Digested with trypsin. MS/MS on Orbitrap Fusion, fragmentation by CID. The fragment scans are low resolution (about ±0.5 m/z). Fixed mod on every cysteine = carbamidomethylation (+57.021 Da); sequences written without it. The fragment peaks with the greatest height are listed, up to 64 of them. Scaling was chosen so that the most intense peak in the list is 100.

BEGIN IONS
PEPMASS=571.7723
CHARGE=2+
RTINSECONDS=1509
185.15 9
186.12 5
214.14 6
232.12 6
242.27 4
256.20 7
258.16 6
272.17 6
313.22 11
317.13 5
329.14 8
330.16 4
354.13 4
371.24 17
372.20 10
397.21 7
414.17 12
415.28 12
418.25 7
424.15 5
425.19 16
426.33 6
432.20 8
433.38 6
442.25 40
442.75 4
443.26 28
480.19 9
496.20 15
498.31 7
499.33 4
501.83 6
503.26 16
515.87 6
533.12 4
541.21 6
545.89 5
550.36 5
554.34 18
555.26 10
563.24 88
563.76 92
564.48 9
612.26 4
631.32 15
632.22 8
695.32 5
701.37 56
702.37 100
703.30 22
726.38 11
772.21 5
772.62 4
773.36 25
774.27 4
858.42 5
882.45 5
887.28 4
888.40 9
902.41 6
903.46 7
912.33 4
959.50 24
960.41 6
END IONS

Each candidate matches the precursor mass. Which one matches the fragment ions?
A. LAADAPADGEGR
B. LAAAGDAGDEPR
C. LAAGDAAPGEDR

It's A: LAADAPADGEGR. Matched b and y fragment ions: 11 for A, 7 for B and 7 for C.

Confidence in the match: 99%
Labelled peaks:
* 185.15 = b2
* 214.14 = y2-H2O
* 232.12 = y2
* 256.20 = b3
* 371.24 = b4
* 414.17 = a5
* 418.25 = y4
* 424.15 = b5-H2O
* 442.25 = b5
* 480.19 = y10^2+
* 533.12 = y5
* 563.24 = p-H2O^2+
* 563.76 = p-NH3^2+
* 701.37 = y7
* 887.28 = y9